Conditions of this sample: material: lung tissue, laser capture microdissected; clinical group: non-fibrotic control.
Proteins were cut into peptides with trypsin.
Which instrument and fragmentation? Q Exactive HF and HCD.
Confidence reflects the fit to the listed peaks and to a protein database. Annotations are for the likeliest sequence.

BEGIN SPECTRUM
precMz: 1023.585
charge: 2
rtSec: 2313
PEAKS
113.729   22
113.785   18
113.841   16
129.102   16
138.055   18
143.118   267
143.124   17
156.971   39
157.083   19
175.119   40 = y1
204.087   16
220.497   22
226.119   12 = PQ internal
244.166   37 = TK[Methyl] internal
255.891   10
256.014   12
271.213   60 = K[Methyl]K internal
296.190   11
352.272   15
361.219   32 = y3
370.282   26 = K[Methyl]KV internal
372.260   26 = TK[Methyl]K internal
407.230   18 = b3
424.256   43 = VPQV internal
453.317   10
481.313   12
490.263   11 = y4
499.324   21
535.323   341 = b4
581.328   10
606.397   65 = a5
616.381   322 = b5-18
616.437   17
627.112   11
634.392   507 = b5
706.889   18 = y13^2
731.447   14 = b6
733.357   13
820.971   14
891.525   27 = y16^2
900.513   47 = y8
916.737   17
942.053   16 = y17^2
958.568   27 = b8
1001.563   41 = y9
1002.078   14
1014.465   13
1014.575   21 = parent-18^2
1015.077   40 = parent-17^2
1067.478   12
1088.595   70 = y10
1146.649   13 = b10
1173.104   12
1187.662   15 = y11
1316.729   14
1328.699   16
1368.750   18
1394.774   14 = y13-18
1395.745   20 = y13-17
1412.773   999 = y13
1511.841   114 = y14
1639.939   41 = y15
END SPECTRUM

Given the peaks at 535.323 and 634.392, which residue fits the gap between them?
The step is 99.069; valine (V) has residue mass 99.068 and matches it.

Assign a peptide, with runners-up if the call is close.
YTK[Methyl]KVPQVSTPTLVEVSR
Confidence in the match: 0.90

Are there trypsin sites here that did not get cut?
It contains 1, located after K4.

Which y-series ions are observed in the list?
y1, y3, y4, y8, y9, y10, y11, y13, y14, y15, y16 and y17.

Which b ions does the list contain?
b3, b4, b5, b6, b8 and b10.

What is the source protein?
Albumin (ALB, P02768), residues 435 to 452.